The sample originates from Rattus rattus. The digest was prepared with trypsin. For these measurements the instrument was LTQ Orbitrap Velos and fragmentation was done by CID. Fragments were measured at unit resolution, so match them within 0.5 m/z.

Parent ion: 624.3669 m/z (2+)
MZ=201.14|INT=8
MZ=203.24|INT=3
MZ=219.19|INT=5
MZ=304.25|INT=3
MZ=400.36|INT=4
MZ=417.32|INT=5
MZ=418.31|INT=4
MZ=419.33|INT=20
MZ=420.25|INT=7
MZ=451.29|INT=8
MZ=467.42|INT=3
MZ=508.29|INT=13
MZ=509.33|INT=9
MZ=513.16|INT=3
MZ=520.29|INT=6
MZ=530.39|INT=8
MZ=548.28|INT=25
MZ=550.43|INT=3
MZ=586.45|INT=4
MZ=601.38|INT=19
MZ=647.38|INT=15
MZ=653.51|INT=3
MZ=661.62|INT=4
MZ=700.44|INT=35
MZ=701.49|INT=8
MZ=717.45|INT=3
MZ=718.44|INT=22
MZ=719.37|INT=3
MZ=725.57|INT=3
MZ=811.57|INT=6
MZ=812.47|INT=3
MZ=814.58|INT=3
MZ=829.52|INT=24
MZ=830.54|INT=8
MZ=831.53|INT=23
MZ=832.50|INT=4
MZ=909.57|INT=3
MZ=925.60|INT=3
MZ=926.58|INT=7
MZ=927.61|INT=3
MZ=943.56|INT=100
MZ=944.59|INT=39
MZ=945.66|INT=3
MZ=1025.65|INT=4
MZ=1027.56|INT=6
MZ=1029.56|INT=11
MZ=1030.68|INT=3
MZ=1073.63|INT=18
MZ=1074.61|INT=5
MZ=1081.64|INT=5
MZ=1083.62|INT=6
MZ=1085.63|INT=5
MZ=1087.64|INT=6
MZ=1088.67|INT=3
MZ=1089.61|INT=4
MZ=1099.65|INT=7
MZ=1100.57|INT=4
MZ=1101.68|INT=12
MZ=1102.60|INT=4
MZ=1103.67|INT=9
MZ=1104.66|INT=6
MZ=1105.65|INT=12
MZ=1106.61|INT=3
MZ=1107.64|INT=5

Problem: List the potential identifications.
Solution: [iTRAQ8plex]-NEVALLER, secure, 99%

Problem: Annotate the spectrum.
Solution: 304.25 (y2) | 417.32 (y3) | 530.39 (y4) | 601.38 (y5) | 700.44 (y6) | 829.52 (y7) | 419.33 (b1) | 548.28 (b2) | 647.38 (b3) | 718.44 (b4) | 831.53 (b5) | 1073.63 (b7) | 811.57 (y7-H2O) | 926.58 (b6-H2O) | 520.29 (a2) | 420.25 (b1 iso1) | 701.49 (y6 iso1) | 719.37 (b4 iso1) | 830.54 (y7 iso1) | 832.50 (b5 iso1) | 1074.61 (b7 iso1)

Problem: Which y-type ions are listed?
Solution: y2, y3, y4, y5, y6 and y7.

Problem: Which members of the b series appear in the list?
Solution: b1, b2, b3, b4, b5 and b7.